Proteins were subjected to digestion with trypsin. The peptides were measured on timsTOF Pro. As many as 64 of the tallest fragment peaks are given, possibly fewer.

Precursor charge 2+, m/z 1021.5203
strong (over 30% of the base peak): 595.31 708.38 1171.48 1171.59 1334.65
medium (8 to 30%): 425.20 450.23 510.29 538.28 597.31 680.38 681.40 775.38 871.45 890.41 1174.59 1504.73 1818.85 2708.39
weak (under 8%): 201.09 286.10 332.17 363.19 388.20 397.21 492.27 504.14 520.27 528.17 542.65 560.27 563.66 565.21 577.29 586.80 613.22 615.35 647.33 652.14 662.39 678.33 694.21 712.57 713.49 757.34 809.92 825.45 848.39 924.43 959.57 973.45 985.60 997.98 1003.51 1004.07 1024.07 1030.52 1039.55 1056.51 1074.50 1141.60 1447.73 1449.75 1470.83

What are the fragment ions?
363.19 (y_3) | 450.23 (y_4) | 678.33 (y_6) | 775.38 (y_7) | 890.41 (y_8) | 1003.51 (y_9) | 1171.59 (y_11) | 1334.65 (y_12) | 1447.73 (y_13) | 1504.73 (y_14) | 425.20 (b_4) | 538.28 (b_5) | 595.31 (b_6) | 708.38 (b_7) | 871.45 (b_8) | 1039.55 (b_10) | 1056.51 (y_10-H2O) | 520.27 (b_5-H2O) | 577.29 (b_6-H2O) | 397.21 (a_4) | 510.29 (a_5)

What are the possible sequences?
1. [-17.0265]-QIAELGIYPAIDPLDSTSR (confidence 0.99)

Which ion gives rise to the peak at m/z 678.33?
Ion: y_6. m/z: 678.33. Corresponds to the last 6 residues (LDSTSR), charge 1+.

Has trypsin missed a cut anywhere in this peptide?
No.